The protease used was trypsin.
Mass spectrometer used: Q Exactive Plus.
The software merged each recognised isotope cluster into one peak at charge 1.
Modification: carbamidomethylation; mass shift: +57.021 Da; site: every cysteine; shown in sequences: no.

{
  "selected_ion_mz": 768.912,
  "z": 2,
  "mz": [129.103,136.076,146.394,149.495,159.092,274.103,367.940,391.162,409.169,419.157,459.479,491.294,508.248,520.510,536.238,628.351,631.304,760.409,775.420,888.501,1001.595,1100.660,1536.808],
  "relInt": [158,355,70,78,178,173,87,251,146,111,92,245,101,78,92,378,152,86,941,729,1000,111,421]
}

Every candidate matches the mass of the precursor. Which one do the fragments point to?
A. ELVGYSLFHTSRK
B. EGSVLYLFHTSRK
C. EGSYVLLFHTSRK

Answer C: EGSYVLLFHTSRK.

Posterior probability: 0.99
Identified fragments: 1001.595 -> y8 | 775.420 -> y6 | 888.501 -> y7 | 1536.808 -> parent | 628.351 -> y5 | 136.076 -> Imm-Y | 491.294 -> y4 | 274.103 -> b3 | 129.103 -> y1-H2O | 631.304 -> b6-H2O | 419.157 -> b4-H2O | 1100.660 -> y9 | 536.238 -> b5 | 760.409 -> parent-NH3²⁺